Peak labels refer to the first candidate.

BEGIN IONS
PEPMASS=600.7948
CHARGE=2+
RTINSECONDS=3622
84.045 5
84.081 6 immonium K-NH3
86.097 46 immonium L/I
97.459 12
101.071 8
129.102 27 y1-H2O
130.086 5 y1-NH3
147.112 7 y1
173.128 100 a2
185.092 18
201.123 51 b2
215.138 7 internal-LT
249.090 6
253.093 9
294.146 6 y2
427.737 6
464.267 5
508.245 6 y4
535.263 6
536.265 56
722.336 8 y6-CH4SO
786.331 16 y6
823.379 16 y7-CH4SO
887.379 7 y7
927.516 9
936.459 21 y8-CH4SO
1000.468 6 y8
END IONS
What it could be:
- TVLTYDDVM(ox)K (confidence 99%)
Modified residues: oxidation on M9; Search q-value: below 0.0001; Protein match: Methionine aminopeptidase 2 (CHLRE_16g652100v5, A8J9E6); Position in protein: 272-281; Precursor neutral mass: 1199.575 Da

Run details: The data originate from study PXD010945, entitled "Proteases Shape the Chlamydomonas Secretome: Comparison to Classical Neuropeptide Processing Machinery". The material is from Chlamydomonas reinhardtii. The proteins underwent trypsin digestion. Instrument used: Orbitrap Fusion.